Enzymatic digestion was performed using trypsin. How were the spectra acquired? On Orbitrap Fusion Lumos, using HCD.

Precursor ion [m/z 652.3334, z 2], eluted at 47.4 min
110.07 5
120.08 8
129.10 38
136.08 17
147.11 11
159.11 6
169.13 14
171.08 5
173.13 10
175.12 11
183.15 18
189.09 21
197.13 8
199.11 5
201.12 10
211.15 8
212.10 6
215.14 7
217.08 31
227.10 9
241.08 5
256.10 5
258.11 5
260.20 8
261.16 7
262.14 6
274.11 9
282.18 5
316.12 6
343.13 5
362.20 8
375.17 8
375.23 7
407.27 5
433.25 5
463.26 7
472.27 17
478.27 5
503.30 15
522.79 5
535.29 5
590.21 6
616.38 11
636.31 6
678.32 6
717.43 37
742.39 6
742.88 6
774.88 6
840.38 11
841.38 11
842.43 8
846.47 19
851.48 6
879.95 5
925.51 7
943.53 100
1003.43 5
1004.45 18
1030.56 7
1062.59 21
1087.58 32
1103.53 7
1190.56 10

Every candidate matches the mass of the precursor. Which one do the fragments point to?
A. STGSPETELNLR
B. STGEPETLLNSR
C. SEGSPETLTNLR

C fits best.

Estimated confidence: 99%
Fragment annotation:
| m/z | ion |
|---|---|
| 943.53 | y8 |
| 717.43 | y6 |
| 1087.58 | y10 |
| 217.08 | b2 |
| 189.09 | a2 |
| 846.47 | y7 |
| 472.27 | y8(2+) |
| 503.30 | y4 |
| 616.38 | y5 |
| 175.12 | y1 |
| 227.10 | internal-PE |
| 274.11 | b3 |
| 197.13 | internal-TL-H2O |
| 1030.56 | y9 |
| 215.14 | internal-TL |
| 463.26 | y8-H2O(2+) |
| 925.51 | y8-H2O |
| 199.11 | internal-PE-CO |
| 256.10 | b3-H2O |
| 343.13 | b4-H2O |
| 535.29 | y10-H2O(2+) |